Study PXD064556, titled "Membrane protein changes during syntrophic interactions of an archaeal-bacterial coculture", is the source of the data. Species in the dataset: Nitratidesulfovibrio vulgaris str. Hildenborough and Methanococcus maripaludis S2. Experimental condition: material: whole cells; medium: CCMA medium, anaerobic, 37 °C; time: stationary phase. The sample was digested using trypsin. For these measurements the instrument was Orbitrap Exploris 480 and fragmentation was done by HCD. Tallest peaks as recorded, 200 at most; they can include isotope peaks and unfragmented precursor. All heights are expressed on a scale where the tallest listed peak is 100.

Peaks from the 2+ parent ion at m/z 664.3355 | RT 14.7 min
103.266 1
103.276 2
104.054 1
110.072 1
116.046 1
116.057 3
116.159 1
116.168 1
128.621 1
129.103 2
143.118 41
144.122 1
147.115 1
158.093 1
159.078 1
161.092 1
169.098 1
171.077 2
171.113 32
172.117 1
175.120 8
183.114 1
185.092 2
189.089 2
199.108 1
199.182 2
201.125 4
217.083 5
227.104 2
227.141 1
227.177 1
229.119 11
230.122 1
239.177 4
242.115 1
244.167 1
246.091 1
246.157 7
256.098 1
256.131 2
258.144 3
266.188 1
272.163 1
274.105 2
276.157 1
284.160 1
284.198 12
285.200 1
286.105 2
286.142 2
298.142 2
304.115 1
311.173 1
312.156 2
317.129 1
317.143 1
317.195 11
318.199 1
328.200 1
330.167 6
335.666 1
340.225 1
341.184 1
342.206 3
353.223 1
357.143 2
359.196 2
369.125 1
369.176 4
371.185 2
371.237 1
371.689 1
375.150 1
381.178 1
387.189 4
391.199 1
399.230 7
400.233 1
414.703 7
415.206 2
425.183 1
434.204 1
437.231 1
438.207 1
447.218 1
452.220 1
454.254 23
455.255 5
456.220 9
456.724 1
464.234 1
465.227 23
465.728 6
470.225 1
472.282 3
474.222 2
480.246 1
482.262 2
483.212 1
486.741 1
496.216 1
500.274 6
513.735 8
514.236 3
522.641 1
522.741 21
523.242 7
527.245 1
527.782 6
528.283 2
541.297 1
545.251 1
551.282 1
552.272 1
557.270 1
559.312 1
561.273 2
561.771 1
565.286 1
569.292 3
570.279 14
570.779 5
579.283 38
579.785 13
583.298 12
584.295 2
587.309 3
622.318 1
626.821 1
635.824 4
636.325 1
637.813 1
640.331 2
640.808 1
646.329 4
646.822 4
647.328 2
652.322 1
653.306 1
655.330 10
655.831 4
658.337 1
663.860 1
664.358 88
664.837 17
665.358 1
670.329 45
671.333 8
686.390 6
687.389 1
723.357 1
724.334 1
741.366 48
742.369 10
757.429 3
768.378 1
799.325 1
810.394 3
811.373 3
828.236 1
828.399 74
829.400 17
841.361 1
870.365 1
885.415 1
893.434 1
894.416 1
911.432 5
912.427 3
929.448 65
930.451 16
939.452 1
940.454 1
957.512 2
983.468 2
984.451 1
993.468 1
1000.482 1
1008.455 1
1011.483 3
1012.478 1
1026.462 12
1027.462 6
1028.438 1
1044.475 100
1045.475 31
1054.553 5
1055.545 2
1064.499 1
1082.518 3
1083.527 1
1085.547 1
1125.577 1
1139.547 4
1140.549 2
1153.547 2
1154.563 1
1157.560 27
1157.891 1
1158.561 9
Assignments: immonium H 110.072, a2 143.118, a2 iso1 144.122, y1-NH3 158.093, internal SA 159.078, internal TS-CO 161.092, internal TS-H2O 171.077, b2 171.113, b2 iso1 172.117, y1 175.120, internal TS 189.089, internal LL-CO 199.182, internal LD-CO 201.125, internal DT 217.083, internal LL 227.177, internal LD 229.119, internal LD iso1 230.122, y2 246.157, b3-H2O 266.188, b3 284.198, b3 iso1 285.200, internal DTS-H2O 286.105, internal DTS 304.115, internal LDT-H2O 312.156, y3 317.195, y3 iso1 318.199, internal LDT 330.167, y6++ 335.666, internal LLD 342.206, y7++ 371.185, y7++ iso1 371.689, internal DTSA 375.150, y8++ 414.703, y8++ iso1 415.206, internal ASEH 425.183, y4-NH3 437.231, y4 454.254, y4 iso1 455.255, y9-H2O++ 456.220, y9-H2O++ iso1 456.724, y9++ 465.227, y9++ iso1 465.728, a5 472.282, b5-H2O 482.262, b5 500.274, y10-H2O++ 513.735, y10-H2O++ iso1 514.236, y10++ 522.741, y10++ iso1 523.242, a6 559.312, y5-H2O 565.286, b6-H2O 569.292, y11-H2O++ 570.279, y11-H2O++ iso1 570.779, y11++ 579.283, y11++ iso1 579.785, y5 583.298, b6 587.309, y12-H2O++ 626.821, y12++ 635.824, y12++ iso1 636.325, b7-H2O 640.331, y6-H2O 652.322, y6-NH3 653.306, precursor-H2O++ 655.330, precursor-H2O++ iso1 655.831, b7 658.337, y6 670.329, y6 iso1 671.333, y7-H2O 723.357, y7-NH3 724.334, y7 741.366, y7 iso1 742.369, y8-H2O 810.394, y8-NH3 811.373, y8 828.399, y8 iso1 829.400, y9-H2O 911.432, y9 929.448, y9 iso1 930.451, b10-H2O 993.468, b10 1011.483, b10 iso1 1012.478, y10-H2O 1026.462, y10-H2O iso1 1027.462, y10 1044.475, y10 iso1 1045.475, b11-H2O 1064.499, b11 1082.518, b11 iso1 1083.527, y11-H2O 1139.547, y11-H2O iso1 1140.549, b12 1153.547, y11 1157.560, y11 iso1 1158.561
Best candidate: GLLDTSASEHAAR
Confidence: 99%
PTMs: none; Chemical formula: C54H90N18O21; Cleavages seen: 12 of 12; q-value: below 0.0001; Precursor neutral mass: 1326.656 Da